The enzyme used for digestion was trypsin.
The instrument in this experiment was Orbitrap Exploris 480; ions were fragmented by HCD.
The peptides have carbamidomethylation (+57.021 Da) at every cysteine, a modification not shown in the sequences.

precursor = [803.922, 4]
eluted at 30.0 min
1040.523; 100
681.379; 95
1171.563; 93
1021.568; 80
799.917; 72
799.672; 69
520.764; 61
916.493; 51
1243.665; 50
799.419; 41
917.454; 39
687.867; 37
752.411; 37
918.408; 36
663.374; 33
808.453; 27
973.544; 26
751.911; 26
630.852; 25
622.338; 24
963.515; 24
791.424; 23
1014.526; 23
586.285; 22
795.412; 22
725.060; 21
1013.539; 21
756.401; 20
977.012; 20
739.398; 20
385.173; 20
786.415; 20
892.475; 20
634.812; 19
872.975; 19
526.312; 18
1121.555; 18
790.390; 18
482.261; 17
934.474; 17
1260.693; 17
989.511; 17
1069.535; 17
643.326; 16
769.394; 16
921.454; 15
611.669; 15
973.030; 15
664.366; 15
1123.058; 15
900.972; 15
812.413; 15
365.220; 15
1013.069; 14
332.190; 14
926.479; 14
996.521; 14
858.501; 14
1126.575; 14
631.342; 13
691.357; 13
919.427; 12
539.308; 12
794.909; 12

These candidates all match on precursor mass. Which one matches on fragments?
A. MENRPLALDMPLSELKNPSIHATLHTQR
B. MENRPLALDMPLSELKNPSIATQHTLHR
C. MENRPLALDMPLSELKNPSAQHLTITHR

Answer: B (MENRPLALDMPLSELKNPSIATQHTLHR).

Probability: 99%
Annotated peaks:
mz,ion
332.190,y5(2+)
482.261,y8(2+)
520.764,b9(2+)
526.312,y4
539.308,y14(3+)
586.285,b10(2+)
622.338,y11-NH3(2+)
630.852,y11(2+)
634.812,b11(2+)
663.374,y5
681.379,y18(3+)
687.867,y12(2+)
691.357,b12(2+)
725.060,y19(3+)
751.911,y13(2+)
752.411,y13(2+)+i
790.390,b14-H2O(2+)
791.424,y6
799.419,p-H2O(4+)
799.672,p-NH3(4+)
799.917,p-NH3(4+)+i
808.453,y14(2+)
812.413,b7
872.975,y15(2+)
892.475,y7
916.493,y16(2+)
963.515,y8
973.030,y17(2+)
977.012,b17(2+)
1013.539,b27(3+)
1021.568,y18(2+)
1040.523,b9
1171.563,b10
1243.665,y11-NH3
1260.693,y11